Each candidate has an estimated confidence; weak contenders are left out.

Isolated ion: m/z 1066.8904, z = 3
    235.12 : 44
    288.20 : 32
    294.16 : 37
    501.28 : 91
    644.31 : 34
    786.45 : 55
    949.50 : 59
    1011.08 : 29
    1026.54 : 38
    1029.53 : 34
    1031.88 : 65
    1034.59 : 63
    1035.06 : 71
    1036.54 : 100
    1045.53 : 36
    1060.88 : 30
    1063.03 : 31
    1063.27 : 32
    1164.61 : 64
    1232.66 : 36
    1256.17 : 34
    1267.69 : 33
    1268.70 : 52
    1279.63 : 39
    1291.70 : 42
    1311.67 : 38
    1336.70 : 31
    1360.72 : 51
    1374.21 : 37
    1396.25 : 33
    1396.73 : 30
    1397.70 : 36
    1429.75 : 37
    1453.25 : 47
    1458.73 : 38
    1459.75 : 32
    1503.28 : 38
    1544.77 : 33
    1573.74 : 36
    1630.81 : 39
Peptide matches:
1) H(cam)VDAHATLNDGVVVQVMGLLSNNNQALRR (0.35)
Measured neutral mass: 3197.649 Da
Marked peaks: y19++ = 1034.59 | y23++ = 1256.17 | y24++ = 1291.70 | y27++ = 1453.25 | b2 = 294.16 | b12++ = 644.31 | b22++ = 1164.61 | p-H2O+++ = 1060.88

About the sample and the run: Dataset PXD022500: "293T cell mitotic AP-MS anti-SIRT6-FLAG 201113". The sample is from Homo sapiens. The sample: strain: HEK293T; material: cells; treatment: paclitaxel (mitotic arrest); time: mitosis; medium: DMEM with 10% fetal bovine serum; extract: anti-FLAG immunoprecipitation, in-gel digest. The digestion used trypsin. MS instrument: Q Exactive HF | fragmentation: HCD.